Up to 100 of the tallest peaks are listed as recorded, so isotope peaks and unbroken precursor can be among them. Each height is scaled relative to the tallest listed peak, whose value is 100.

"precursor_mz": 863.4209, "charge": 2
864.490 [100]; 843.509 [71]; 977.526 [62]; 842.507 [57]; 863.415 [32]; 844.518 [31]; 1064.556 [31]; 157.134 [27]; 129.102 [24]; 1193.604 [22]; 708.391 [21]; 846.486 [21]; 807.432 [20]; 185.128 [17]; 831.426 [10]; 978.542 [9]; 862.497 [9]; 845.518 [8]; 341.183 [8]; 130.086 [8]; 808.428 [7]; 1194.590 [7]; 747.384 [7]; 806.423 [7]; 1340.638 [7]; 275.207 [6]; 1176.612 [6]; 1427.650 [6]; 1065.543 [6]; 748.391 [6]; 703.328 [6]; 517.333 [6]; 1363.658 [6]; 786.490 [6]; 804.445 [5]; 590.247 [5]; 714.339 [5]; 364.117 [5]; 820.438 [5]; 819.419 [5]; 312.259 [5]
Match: ALNSM(+15.99)ESPYAEELKK (high, 99%)
Elemental formula: C74H120N18O27S | Theoretical neutral mass: 1724.8291 Da | Mass error: -1.1 ppm | Share of listed intensity explained: 37% | Cleavages seen: 8 of 14 | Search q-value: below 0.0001 | Source protein: Fructose-bisphosphate aldolase (CHLRE_01g006950v5, A8JCY4)
Interpreted peaks:
mz,ion
129.102,y1-18
130.086,y1-17
157.134,a2
185.128,b2
275.207,y2
364.117,int. SM(+15.99)E
517.333,y4
590.247,int. PYAEE
703.328,int. PYAEEL
714.339,y12^2
863.415,parent^2
977.526,y8
1064.556,y9
1193.604,y10
1340.638,y11

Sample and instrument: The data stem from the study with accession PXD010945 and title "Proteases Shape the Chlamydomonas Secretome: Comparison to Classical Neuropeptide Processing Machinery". Species of origin: Chlamydomonas reinhardtii. Sample conditions: material: soluble secretome of mating gametes; extract: SDS-PAGE gel slice, tryptic digest. enzyme=trypsin. Measurements were performed with Orbitrap Fusion as the instrument.